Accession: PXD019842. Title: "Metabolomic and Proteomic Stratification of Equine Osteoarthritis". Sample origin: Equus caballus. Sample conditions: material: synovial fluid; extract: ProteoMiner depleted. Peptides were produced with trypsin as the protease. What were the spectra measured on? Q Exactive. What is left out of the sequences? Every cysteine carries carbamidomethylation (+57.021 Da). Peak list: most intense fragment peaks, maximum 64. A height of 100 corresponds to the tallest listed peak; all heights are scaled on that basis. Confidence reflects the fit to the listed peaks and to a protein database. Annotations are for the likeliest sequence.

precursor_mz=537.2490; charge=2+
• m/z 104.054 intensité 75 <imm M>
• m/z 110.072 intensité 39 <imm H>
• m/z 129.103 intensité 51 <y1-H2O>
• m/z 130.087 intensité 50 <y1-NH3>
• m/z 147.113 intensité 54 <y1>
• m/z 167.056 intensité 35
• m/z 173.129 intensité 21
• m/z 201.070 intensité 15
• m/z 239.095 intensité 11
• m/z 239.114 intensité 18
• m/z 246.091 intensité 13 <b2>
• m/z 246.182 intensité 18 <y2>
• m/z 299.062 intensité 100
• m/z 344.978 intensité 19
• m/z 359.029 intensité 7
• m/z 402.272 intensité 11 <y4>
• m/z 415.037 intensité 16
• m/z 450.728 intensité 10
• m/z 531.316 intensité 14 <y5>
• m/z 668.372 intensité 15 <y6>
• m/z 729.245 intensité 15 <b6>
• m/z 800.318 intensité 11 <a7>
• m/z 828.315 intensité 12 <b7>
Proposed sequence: MNCHEGVVK
Estimated probability: 0.99
Elemental formula: C43H72N14O14S2
Calculated monoisotopic mass: 1072.4794 Da
Cleavages seen: 7 of 8
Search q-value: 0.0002
Source protein: Ribonuclease 4 (RNASE4, F7ATC2)
Protein positions: 97-105
Neutral mass: 1072.483 Da
Order not fixed by the main ion series: M1-N2